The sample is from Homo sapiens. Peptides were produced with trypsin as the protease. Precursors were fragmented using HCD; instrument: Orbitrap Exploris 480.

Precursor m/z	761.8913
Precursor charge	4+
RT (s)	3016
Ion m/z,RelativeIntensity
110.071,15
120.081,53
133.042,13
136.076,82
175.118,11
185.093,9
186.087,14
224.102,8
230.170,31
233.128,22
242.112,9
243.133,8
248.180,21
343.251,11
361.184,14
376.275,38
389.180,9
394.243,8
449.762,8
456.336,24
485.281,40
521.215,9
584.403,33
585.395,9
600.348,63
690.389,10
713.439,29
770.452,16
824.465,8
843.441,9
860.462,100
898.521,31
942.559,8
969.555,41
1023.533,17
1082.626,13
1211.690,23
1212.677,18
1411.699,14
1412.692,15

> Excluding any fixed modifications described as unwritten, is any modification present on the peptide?
Yes. Modification(s): a TMT 6/10/11-plex tag on the N-terminus and carbamidomethylation on C12.

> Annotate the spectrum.
175.118 y1 +R | 600.348 y5 | 860.462 y7 +PY | 1023.533 y8 +Y | 1411.699 y12 | 343.251 b1 +[TMT6plex]-L | 456.336 b2 +L | 584.403 b3 +Q | 713.439 b4 +E | 770.452 b5 +G | 898.521 b6 +Q | 969.555 b7 +A | 1082.626 b8 +L | 1211.690 b9 +E | 485.281 y4-H2O | 843.441 y7-NH3 | 185.093 int(PS) | 186.087 int(GQ) | 224.102 int(PSG-H2O) | 242.112 int(PSG) | 243.133 int(LE) | 389.180 int(PSGF) | 120.081 imm. F | 133.042 imm. C(cam) | 136.076 imm. Y | 230.170 whole tag | 1412.692 y12 iso1

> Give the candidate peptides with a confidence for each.
[TMT6plex]-LLQEGQALEYVC[Carbamidomethyl]PSGFYPYPVQTR
Probability correct: 99%

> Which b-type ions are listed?
b1, b2, b3, b4, b5, b6, b7, b8 and b9.

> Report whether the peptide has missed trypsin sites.
No.

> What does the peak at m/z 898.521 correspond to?
m/z: 898.521 | Ion: b6 | Description: the first 6 residues (LLQEGQ), charge 1+

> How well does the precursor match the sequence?
Theoretical m/z 761.8902; mass error +1.5 ppm.